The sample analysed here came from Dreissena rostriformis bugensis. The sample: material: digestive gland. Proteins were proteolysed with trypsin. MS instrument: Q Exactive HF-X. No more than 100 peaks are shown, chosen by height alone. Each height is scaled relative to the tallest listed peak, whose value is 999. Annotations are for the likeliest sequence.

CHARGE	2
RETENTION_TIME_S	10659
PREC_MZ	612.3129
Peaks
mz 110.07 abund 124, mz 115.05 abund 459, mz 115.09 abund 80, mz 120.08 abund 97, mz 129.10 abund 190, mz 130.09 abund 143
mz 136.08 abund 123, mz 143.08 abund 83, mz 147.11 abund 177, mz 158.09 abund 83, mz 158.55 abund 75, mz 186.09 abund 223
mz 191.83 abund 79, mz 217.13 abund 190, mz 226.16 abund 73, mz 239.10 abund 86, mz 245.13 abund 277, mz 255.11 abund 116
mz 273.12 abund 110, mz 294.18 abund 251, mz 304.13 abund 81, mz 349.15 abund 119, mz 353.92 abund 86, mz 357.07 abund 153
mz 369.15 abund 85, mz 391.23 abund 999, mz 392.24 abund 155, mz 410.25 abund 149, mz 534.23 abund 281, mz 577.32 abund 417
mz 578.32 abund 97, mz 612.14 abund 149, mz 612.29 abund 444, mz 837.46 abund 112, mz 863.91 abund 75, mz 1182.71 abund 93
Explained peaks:
  147.11 y1
  294.18 y2
  391.23 y3
  577.32 y4
  837.46 y6
  115.05 b1
  186.09 b2
  273.12 b3
  534.23 b5
  129.10 y1-H2O
  130.09 y1-NH3
  255.11 b3-H2O
  369.15 b4-H2O
  158.09 a2
  245.13 a3
  349.15 internal SNF
  120.08 immonium F
  392.24 y3 13C
  578.32 y4 13C
Likeliest peptide: [+43.0058]-AASNFLWPFK (0.90)
Modifications: carbamylation on the N-terminus
Monoisotopic mass: 1222.6135 Da
Matched intensity: 67%
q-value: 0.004
Source protein: Large ribosomal subunit protein uL30 (DPMN_069956, A0A9D3Z553)
Observed mass: 1222.611 Da